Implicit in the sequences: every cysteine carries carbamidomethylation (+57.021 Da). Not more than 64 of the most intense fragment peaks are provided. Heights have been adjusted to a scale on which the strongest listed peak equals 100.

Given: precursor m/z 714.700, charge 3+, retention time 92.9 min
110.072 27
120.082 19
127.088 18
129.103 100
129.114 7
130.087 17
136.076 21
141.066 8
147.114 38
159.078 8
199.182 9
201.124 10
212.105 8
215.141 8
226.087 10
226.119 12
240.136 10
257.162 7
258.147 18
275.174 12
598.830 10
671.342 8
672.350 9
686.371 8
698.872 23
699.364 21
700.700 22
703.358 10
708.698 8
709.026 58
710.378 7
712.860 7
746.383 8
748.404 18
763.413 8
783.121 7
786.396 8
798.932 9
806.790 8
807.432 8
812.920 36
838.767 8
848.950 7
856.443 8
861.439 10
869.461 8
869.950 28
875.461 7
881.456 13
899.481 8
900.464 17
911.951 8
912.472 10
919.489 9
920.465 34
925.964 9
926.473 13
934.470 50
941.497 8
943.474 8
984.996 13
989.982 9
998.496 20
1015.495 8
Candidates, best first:
1) [Carbamyl]-LEQRVRELEAEVENEQK (prob. 0.30)
2) other (prob. 0.70)
Assigned peaks: {"y1": 147.114, "y2": 275.174, "y6": 746.383, "b9++": 598.830, "b11++": 698.872, "b12++": 748.404, "b13++": 812.920, "b14++": 869.950, "b15++": 934.470, "b16++": 998.496, "y1-NH3": 130.087, "y2-H2O": 257.162, "y14-NH3++": 856.443, "y15-NH3++": 920.465, "y16-NH3++": 984.996, "b14-NH3++": 861.439, "b15-NH3++": 925.964, "b16-NH3++": 989.982, "a1": 129.103, "a2": 258.147, "prec-H2O+++": 708.698, "prec-NH3+++": 709.026, "immonium R": 129.114, "b15-NH3++ 13C": 926.473}

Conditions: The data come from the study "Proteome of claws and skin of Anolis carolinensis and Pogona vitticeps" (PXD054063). Organisms in this study: Anolis carolinensis and Pogona vitticeps. Tissue lysed in urea/thiourea/CHAPSO/DTT at 70 °C, homogenized, reduced, alkylated, SP3 bead cleanup, trypsin/LysC digestion, SPE; nano-LC Ultimate 3000 with Orbitrap Exploris 480 and FAIMS. Proteolysis: trypsin. Note that the data were acquired on Orbitrap Exploris 480 with HCD fragmentation.